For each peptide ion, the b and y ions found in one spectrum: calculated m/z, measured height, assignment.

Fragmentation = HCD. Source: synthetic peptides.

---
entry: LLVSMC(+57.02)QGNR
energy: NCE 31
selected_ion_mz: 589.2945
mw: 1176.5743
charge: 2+
mass: [175.119,227.175,289.162,317.640,326.244,346.183,383.160,413.276,426.676,474.242,476.210,532.752,544.316,634.273,704.347,765.313,852.345,951.414,1064.498]
abundance: [0.10,0.96,0.01,0.02,0.04,0.09,0.04,0.02,0.02,0.06,0.04,0.01,0.01,0.31,0.01,0.21,1.00,0.80,0.06]
ion: ["y1","b2","y2","y5++","b3","y3","y6++","b4","y7++","y4","y8++","y9++","b5","y5","b6","y6","y7","y8","y9"]

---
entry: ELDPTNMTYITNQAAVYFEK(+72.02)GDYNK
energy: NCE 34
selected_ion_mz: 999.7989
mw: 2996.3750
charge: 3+
mass: [147.113,243.134,261.156,358.161,424.219,539.246,596.267,796.384,902.392,925.426,1065.456,1072.495,1178.540,1235.558,1334.626,1405.663,1476.701]
abundance: [0.62,0.22,0.31,0.15,0.33,0.25,0.68,0.45,0.14,0.44,0.19,0.66,0.19,1.00,0.40,0.31,0.17]
ion: ["y1","b2","y2","b3","y3","y4","y5","y6","b8","y7","b9","y8","b10","y9","y10","y11","y12"]

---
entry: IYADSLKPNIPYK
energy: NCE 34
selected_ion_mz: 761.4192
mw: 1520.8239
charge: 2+
mass: [147.113,277.155,310.176,348.192,396.219,407.229,463.219,520.313,550.251,558.308,623.346,704.877,731.409,859.504,972.588,1002.525,1059.620,1115.609,1174.647,1245.684]
abundance: [0.35,0.45,0.22,0.06,0.23,1.00,0.07,0.08,0.15,0.06,0.20,0.37,0.81,0.26,0.09,0.16,0.17,0.17,0.20,0.35]
ion: ["y1","b2","y2","b3","b7++","y3","b4","y4","b5","b10++","y11++","y12++","y6","y7","y8","b9","y9","b10","y10","y11"]

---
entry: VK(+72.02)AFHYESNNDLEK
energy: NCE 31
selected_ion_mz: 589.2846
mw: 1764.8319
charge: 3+
mass: [147.113,276.155,300.192,309.658,328.182,371.229,389.239,409.713,474.235,504.266,517.751,518.297,574.772,618.309,624.778,631.794,655.356,689.307,698.312,732.352,733.831,810.370,818.420,819.384,833.889,947.462,948.427,1034.494,1111.490,1148.537,1248.549,1377.607,1395.618,1490.691]
abundance: [0.96,0.42,0.56,0.01,0.40,0.26,0.28,0.07,0.15,0.23,0.01,0.21,0.12,0.11,0.73,0.04,0.33,0.23,0.24,0.10,0.65,0.13,0.08,0.51,1.00,0.07,0.59,0.04,0.54,0.03,0.10,0.07,0.02,0.01]
ion: ["y1","y2","b2","y5++","b5++","b3","y3","b6++","b7++","y4","b8++","b4","b9++","y5","y10++","b10++","b5","b11++","y11++","y6","y12++","b13++","b6","y7","y13++","b7","y8","b8","y9","b9","y10","b11","y11","b12"]

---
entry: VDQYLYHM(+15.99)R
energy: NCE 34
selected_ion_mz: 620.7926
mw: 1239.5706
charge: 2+
mass: [175.119,215.103,322.154,343.161,449.716,459.213,460.219,506.225,571.258,622.277,735.361,898.424,1141.510]
abundance: [1.00,0.39,0.17,0.66,0.10,0.41,0.14,0.13,0.18,0.65,0.54,0.35,0.17]
ion: ["y1","b2","y2","b3","y6++","y3","b7++","b4","y8++","y4","y5","y6","y8"]

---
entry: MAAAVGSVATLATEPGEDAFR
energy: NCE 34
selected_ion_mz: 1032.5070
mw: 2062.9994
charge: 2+
mass: [175.119,274.122,345.159,393.224,791.368,1021.458,1092.496,1205.580,1306.627,1377.664,1563.765,1620.786]
abundance: [1.00,0.14,0.08,0.04,0.19,0.09,0.13,0.13,0.06,0.15,0.05,0.15]
ion: ["y1","b3","b4","y3","y7","y9","y10","y11","y12","y13","y15","y16"]

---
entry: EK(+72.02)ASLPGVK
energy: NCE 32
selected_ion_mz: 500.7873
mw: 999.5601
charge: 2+
mass: [147.113,246.181,300.689,301.163,303.203,330.166,378.200,400.255,401.203,436.266,513.340,600.372,671.409,698.372,871.525]
abundance: [0.27,0.05,0.01,0.01,0.05,0.15,0.02,1.00,0.05,0.11,0.18,0.45,0.98,0.02,0.02]
ion: ["y1","y2","y6++","b5++","y3","b2","b7++","y4","b3","y8++","y5","y6","y7","b6","y8"]